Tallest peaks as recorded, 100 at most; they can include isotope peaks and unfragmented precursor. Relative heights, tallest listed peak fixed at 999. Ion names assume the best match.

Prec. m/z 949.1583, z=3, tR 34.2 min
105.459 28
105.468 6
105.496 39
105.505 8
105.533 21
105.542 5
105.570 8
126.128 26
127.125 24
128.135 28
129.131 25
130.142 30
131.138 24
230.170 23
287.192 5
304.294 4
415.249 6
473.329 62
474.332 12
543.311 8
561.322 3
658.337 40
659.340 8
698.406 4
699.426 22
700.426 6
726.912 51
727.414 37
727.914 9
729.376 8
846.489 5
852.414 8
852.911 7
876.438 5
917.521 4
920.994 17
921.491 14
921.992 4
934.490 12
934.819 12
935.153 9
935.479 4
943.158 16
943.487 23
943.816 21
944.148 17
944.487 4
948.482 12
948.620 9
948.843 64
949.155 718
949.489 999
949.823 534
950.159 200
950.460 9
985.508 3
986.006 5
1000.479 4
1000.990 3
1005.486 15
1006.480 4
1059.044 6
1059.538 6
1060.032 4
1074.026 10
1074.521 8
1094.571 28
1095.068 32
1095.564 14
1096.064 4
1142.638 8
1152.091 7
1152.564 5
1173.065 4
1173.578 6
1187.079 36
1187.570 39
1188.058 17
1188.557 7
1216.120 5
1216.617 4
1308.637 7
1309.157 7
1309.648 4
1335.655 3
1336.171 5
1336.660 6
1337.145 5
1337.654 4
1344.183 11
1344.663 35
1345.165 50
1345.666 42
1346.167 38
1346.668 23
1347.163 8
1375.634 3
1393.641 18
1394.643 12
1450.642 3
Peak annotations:
* 473.329 = y2
* 699.426 = y4
* 846.489 = y5
* 917.521 = y6
* 1142.638 = y8
* 698.406 = y10²⁺
* 726.912 = y11²⁺
* 920.994 = y15²⁺
* 985.508 = y16²⁺
* 1059.044 = y17²⁺
* 1094.571 = y18²⁺
* 1152.091 = y19²⁺
* 1216.120 = y20²⁺
* 287.192 = b1
* 415.249 = b2
* 543.311 = b3
* 658.337 = b4
* 729.376 = b5
* 876.438 = b6
* 1005.486 = b7
* 1393.641 = b11
* 1450.642 = b12
* 852.414 = b14²⁺
* 1000.479 = b17²⁺
* 1074.026 = b18²⁺
* 1187.079 = b20²⁺
* 1375.634 = b11-H2O
* 943.158 = p-H2O³⁺
* 949.155 = p³⁺
* 230.170 = tag ion
* 126.128 = reporter ion
* 127.125 = reporter ion
* 128.135 = reporter ion
* 129.131 = reporter ion
* 130.142 = reporter ion
* 131.138 = reporter ion
* 474.332 = y2 M+1
* 659.340 = b4 M+1
* 700.426 = y4 M+1
* 727.414 = y11²⁺ M+1
* 727.914 = y11²⁺ M+2
* 852.911 = b14²⁺ M+1
* 921.491 = y15²⁺ M+1
* 921.992 = y15²⁺ M+2
* 943.487 = p-H2O³⁺ M+1
* 943.816 = p-H2O³⁺ M+2
* 944.148 = p-H2O³⁺ M+3
* 949.489 = p³⁺ M+1
* 949.823 = p³⁺ M+2
* 950.159 = p³⁺ M+3
* 986.006 = y16²⁺ M+1
* 1059.538 = y17²⁺ M+1
* 1060.032 = y17²⁺ M+2
* 1074.521 = b18²⁺ M+1
* 1095.068 = y18²⁺ M+1
* 1095.564 = y18²⁺ M+2
* 1096.064 = y18²⁺ M+3
* 1216.617 = y20²⁺ M+1
* 1394.643 = b11 M+1
Match: [+229.1629]-GQQDAFEGTTEGPRPQAFPEPK[+229.1629] (0.99)
Molecular formula: C120[13C]8H195N31[15N]2O40 | Monoisotopic mass: 2844.4448 Da | Matched intensity: 85% | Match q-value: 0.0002 | Source protein: Chromogranin-A (Chga, P10354) | Position in protein: 154-175 | Species: Rattus norvegicus | Order not fixed by the main ion series: G8-E11, P13-R14, P15-Q16, P19-E20, P21-K22

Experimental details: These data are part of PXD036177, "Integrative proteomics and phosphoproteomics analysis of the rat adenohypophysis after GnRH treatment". The sample was obtained from Rattus norvegicus. Recorded for this sample: material: adenohypophysis; multiplexed conditions: negative control and GnRH (gonadorelin) treated. Proteins were digested with trypsin. Acquisition details: instrument Q Exactive HF, fragmentation HCD.